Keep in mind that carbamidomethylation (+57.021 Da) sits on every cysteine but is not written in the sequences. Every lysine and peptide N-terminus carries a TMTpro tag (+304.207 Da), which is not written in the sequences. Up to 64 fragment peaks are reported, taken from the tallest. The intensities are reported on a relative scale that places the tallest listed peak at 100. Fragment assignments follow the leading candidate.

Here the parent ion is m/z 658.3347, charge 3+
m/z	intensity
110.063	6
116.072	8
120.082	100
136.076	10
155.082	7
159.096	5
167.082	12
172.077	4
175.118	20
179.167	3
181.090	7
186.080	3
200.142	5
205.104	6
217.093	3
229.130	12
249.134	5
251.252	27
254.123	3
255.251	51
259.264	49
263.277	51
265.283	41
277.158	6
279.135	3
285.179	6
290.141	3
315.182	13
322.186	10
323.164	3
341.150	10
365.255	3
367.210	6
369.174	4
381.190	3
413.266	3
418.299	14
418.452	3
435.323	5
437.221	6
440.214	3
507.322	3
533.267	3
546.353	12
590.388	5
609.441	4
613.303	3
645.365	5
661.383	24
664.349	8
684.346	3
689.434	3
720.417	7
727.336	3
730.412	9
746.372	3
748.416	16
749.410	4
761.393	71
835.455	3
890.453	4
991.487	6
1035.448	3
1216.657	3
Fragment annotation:
y1: 175.118
y2: 322.186
y3: 437.221
y5: 664.349
y6: 761.393
y7: 890.453
y8: 991.487
y10++: 613.303
b1: 418.299
b2: 546.353
b3: 661.383
b4: 748.416
y4-NH3: 533.267
b4-H2O: 730.412
a4: 720.417
internal PNLD: 440.214
immonium F: 120.082
Leading candidate: LQDSFSTEPNLDFR (0.99)
Monoisotopic mass: 1971.9863 Da | Error: -2.0 ppm | Intensity explained: 42% | Residues whose order the peaks leave open: F5-S6, N10-L11

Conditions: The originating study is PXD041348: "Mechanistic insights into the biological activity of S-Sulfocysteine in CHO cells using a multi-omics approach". Species sampled: Cricetulus griseus. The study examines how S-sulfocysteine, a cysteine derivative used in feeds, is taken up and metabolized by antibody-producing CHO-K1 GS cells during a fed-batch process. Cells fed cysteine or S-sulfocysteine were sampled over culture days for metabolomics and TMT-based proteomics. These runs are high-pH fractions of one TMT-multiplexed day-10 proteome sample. Experimental condition: run type: fraction series; strain: CHO-K1 GS; material: cells; extract: tryptic peptides, high pH reversed-phase fraction; fraction: fraction 2. The protease here was trypsin. The spectra were recorded on timsTOF Pro.